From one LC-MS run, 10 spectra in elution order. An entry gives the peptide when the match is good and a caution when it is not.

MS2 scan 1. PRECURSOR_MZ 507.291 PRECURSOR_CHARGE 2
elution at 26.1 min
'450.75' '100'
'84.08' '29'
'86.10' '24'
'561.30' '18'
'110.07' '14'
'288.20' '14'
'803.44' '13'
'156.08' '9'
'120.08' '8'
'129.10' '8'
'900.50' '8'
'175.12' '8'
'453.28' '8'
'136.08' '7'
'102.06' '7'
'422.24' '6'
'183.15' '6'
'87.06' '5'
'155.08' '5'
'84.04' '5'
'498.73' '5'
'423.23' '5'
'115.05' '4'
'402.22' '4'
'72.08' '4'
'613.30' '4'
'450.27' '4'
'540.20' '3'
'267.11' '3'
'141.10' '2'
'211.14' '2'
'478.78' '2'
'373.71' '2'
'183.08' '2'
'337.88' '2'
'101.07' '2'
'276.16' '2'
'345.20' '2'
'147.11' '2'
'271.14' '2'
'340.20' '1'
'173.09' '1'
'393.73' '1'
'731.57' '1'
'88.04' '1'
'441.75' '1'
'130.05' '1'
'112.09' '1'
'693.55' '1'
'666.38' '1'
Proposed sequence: LPK(+114.04)GSELR (prob. 75%)
Labelled peaks:
- y1+, 175.12
- y2+, 288.20
- y5+, 561.30
- y6+, 803.44
- y6++, 402.22
- y7+, 900.50
- y7++, 450.75
- b2+, 211.14
- b3+, 453.28
- a2+, 183.15
- internal PK(+114.04), 340.20
- internal PK(+114.04)GSE, 613.30
- E-H2O immonium, 84.04
- L/I immonium, 86.10
- E immonium, 102.06
- R-NH3 immonium, 112.09

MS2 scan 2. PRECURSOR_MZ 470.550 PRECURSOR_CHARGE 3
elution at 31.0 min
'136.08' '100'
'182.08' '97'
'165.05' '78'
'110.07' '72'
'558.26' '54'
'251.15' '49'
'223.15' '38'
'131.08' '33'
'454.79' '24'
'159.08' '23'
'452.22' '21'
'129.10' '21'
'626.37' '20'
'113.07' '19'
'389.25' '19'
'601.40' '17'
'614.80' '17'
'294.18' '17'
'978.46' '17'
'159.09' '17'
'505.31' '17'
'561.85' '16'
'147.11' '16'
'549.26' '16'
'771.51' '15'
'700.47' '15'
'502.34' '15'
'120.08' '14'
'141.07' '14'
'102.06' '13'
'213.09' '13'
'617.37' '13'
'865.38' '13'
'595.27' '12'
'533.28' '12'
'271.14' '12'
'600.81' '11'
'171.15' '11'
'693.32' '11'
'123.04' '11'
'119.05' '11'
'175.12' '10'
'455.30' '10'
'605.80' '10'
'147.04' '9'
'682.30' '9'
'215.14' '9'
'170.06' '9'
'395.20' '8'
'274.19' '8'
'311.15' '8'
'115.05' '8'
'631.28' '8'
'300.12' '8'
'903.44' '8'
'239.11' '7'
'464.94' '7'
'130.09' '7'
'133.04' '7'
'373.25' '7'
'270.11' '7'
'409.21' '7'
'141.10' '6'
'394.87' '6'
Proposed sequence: LK(+114.04)DC(+57.02)PSGEDFK (prob. 90%)
Molecular formula: C59H92N16O22S; Theoretical neutral mass: 1408.6293 Da; Intensity explained: 11%; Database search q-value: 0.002
Labelled peaks:
- y1+, 147.11
- y2+, 294.18
- y3+, 409.21
- y5+, 595.27
- y6+, 682.30
- b4+, 631.28
- y1-H2O+, 129.10
- y1-NH3+, 130.09
- E immonium, 102.06
- F immonium, 120.08
- C(cam) immonium, 133.04

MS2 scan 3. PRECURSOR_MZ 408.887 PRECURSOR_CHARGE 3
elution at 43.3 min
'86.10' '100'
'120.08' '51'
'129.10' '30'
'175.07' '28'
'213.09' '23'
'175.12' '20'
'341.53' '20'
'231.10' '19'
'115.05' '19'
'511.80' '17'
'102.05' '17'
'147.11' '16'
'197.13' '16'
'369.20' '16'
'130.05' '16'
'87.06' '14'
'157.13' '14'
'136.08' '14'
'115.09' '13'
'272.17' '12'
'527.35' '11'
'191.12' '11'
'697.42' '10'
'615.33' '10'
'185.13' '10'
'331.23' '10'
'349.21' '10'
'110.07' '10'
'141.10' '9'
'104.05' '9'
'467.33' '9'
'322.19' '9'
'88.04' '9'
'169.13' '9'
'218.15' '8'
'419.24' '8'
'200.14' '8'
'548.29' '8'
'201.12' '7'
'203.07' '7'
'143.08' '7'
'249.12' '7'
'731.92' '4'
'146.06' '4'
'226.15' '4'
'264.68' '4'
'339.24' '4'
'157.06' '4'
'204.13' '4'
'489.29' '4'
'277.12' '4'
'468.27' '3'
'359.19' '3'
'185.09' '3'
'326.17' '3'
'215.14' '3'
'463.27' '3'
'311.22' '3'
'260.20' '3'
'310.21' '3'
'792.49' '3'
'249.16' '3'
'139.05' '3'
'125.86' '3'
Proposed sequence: not identified

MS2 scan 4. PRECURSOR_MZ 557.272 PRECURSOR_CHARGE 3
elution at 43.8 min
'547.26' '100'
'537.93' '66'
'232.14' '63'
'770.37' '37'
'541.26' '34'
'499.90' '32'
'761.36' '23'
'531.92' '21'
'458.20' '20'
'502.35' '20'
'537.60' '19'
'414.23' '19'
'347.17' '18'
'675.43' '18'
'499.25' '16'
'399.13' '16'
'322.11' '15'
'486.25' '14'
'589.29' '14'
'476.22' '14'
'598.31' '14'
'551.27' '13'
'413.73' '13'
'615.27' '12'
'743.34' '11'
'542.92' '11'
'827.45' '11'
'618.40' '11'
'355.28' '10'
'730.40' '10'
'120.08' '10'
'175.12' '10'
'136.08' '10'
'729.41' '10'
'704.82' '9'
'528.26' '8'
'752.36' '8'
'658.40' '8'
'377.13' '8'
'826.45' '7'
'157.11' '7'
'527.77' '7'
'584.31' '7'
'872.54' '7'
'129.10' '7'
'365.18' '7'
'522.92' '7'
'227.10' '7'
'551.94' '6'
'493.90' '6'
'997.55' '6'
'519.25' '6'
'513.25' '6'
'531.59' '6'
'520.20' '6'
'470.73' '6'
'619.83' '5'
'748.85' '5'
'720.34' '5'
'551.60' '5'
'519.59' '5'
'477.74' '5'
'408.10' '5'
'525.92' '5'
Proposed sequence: no peptide assigned

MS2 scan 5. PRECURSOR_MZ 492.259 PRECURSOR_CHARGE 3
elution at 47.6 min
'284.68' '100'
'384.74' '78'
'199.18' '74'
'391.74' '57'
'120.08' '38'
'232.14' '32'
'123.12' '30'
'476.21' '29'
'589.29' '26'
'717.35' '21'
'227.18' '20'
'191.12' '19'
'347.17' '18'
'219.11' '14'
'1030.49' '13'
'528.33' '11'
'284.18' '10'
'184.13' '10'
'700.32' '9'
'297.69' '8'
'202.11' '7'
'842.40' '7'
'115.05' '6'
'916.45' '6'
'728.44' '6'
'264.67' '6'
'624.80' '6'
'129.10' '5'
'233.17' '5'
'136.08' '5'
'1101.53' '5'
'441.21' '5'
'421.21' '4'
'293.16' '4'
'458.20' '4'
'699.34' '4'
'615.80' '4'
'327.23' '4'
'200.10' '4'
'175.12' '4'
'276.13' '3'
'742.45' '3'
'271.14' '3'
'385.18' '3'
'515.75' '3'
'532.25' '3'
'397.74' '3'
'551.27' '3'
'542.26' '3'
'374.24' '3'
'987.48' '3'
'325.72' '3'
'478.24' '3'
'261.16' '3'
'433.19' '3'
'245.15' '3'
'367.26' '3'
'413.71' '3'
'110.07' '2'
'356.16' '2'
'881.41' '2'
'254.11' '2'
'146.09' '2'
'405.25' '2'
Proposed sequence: no peptide assigned

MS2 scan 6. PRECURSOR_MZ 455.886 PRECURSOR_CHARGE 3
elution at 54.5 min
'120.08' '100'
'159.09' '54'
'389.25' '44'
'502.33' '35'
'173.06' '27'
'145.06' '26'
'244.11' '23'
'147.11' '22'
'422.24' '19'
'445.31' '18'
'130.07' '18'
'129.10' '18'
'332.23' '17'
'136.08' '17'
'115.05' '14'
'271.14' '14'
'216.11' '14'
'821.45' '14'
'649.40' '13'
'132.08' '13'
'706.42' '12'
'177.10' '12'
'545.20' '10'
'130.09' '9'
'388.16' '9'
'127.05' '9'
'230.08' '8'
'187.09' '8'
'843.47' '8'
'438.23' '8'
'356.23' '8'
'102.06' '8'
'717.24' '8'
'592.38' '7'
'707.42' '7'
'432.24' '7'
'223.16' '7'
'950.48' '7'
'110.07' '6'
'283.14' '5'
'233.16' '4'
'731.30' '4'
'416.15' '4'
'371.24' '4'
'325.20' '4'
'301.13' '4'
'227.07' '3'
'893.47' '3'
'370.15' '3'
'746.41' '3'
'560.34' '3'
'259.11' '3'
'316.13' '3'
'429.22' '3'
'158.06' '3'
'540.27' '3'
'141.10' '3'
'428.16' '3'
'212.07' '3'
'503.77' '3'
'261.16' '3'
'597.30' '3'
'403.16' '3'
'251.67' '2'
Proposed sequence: no confident match

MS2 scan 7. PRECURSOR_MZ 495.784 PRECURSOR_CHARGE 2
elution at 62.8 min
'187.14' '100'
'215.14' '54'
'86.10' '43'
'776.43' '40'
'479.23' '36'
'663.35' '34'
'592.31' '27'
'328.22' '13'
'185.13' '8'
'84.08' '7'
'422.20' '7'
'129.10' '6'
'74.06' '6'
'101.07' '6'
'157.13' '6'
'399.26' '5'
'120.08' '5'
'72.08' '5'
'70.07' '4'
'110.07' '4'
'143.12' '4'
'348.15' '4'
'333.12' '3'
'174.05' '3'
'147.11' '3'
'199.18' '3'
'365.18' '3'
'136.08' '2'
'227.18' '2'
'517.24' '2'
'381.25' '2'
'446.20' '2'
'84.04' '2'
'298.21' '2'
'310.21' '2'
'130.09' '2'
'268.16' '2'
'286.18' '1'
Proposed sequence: no peptide assigned

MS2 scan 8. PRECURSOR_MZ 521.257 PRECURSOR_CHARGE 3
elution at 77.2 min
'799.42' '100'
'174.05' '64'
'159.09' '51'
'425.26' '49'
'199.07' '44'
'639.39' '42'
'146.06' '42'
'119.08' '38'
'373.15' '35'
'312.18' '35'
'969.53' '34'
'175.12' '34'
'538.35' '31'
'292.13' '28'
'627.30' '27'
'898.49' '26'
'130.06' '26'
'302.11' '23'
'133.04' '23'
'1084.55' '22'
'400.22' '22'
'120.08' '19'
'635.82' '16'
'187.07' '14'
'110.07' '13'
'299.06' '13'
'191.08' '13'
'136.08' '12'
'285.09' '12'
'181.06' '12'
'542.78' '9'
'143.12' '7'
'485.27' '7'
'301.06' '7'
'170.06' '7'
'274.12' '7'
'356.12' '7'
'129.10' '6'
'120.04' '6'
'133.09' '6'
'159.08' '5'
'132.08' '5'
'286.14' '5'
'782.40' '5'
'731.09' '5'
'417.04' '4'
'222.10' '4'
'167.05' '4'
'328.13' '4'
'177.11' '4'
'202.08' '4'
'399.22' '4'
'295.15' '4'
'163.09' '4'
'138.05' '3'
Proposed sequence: unassigned

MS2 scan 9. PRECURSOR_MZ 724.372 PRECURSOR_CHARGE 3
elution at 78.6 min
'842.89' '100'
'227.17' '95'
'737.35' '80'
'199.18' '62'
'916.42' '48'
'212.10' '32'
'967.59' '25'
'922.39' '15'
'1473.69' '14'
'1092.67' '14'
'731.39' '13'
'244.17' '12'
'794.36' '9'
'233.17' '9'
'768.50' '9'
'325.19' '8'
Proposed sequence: no reliable match

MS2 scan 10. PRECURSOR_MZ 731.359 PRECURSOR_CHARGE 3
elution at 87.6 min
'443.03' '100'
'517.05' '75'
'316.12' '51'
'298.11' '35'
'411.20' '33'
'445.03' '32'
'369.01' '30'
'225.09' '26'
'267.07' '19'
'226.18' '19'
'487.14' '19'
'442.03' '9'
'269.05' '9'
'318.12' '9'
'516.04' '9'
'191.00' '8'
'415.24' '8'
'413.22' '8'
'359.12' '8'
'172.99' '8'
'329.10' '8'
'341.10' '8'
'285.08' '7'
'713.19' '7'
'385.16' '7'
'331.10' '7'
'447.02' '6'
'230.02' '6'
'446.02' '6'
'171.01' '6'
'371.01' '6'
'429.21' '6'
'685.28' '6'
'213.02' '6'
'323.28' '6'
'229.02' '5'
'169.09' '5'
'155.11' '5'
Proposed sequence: no peptide assigned

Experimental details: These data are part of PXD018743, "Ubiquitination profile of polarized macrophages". The biological material was derived from Mus musculus. Experimental condition: material: macrophages; treatment: vehicle (PBS); extract: K-ε-GG ubiquitin remnant peptide enrichment. Protease for the digest: trypsin. The spectra come from Q Exactive, and fragmentation was by HCD.